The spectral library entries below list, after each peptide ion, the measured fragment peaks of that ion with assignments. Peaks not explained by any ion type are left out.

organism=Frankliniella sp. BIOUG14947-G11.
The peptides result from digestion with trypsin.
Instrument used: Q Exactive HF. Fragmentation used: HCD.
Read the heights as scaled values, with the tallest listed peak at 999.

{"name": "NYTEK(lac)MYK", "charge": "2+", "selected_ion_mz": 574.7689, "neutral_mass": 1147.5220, "peakList": [[129.10, 149, "y1-H2O"], [130.09, 128, "y1-NH3"], [136.08, 695, "Imm-Y"], [147.11, 225, "y1"], [250.12, 885, "a2"], [261.09, 120, "b2-NH3"], [278.11, 164, "b2"], [310.18, 179, "y2"], [431.21, 125, "internal TEK(lac)"], [441.22, 149, "y3"], [562.25, 46, "internal TEK(lac)M"], [641.33, 242, "y4"], [770.37, 301, "y5"], [871.42, 999, "y6"], [1034.49, 94, "y7"]]}
Match confidence: strong, 90%

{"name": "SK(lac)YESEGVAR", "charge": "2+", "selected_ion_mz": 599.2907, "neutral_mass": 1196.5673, "peakList": [[136.08, 50, "Imm-Y"], [175.12, 65, "y1"], [246.16, 29, "y2"], [260.16, 39, "a2"], [270.14, 56, "b2-H2O"], [288.15, 445, "b2"], [293.11, 25, "internal YE"], [402.24, 84, "y4"], [451.22, 92, "b3"], [531.29, 32, "y5"], [555.77, 32, "y9++"], [618.32, 229, "y6"], [747.36, 351, "y7"], [892.41, 40, "y8-H2O"], [910.42, 999, "y8"]]}
Match confidence: strong, 90%

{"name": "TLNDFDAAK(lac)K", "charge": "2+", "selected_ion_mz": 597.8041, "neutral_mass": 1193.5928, "peakList": [[120.08, 20, "Imm-F"], [130.09, 34, "y1-NH3"], [147.11, 51, "y1"], [187.14, 999, "a2"], [215.14, 260, "b2"], [228.13, 26, "internal LN"], [230.08, 73, "internal ND"], [347.23, 123, "y2"], [377.14, 17, "internal NDF"], [418.27, 85, "y3"], [444.21, 25, "b4"], [458.22, 18, "internal DAAK(lac)"], [489.30, 97, "y4"], [604.33, 151, "y5"], [751.40, 139, "y6"], [849.40, 16, "y7-NH3"], [866.42, 152, "y7"], [963.44, 94, "y8-NH3"], [980.47, 575, "y8"]]}
Match confidence: strong, 90%